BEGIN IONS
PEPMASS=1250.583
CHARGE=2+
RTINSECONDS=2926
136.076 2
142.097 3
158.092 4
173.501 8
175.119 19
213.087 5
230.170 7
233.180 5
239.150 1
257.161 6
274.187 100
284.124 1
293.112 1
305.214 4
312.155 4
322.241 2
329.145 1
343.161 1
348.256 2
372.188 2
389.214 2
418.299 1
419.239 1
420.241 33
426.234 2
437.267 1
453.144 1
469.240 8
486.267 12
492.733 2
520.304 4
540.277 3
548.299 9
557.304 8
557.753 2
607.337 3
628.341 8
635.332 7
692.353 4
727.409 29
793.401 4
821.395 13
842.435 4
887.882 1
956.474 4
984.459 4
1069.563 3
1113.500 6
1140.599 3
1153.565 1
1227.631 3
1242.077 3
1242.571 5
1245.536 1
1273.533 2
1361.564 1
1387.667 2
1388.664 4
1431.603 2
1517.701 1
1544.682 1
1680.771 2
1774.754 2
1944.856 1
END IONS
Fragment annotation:
y1 +R	175.119
y2 +V	274.187
y3 +D	389.214
y4 +P	486.267
y5 +A	557.304
y6 +A	628.341
y7 +V	727.409
y8 +D	842.435
y9 +N	956.474
y10 +L	1069.563
y11 +A	1140.599
y12 +S	1227.631
y13 +C[Carbamidomethyl]	1387.667
b1 +[TMTpro]-D	420.241
b2 +Q	548.299
b3 +S	635.332
b4 +G	692.353
b5 +E	821.395
b6 +Y	984.459
b7 +E	1113.500
b8 +C[Carbamidomethyl]	1273.533
b10 +SA	1431.603
b11 +L	1544.682
y1-NH3	158.092
y2-NH3	257.161
y3-NH3	372.188
y4-NH3	469.240
y5-NH3	540.277
a2	520.304
a3	607.337
a5	793.401
a8	1245.536
prec-NH3^2	1242.077
int(PD)	213.087
int(APD)	284.124
int(EY)	293.112
int(PDV)	312.155
int(NDV)	329.145
int(LND)	343.161
int(YEC[Carbamidomethyl])	453.144
imm Y	136.076
intact tag	305.214
prec-NH3^2+i	1242.571
Top candidate: [TMTpro]-DQSGEYEC[Carbamidomethyl]SALNDVAAPDVR (confidence 99%)
Modifications: a TMTpro tag on the N-terminus and carbamidomethylation on C8 | Calculated monoisotopic mass: 2499.1508 Da | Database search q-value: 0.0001 | Species: Rattus norvegicus | Order not shown by the fragments: none

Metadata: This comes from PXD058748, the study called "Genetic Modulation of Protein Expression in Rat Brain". This sample is of Rattus norvegicus origin. Conditions of this sample: material: whole brain. For digestion, trypsin was used. Mass spectrometer: Orbitrap Fusion. Fragmentation method: HCD.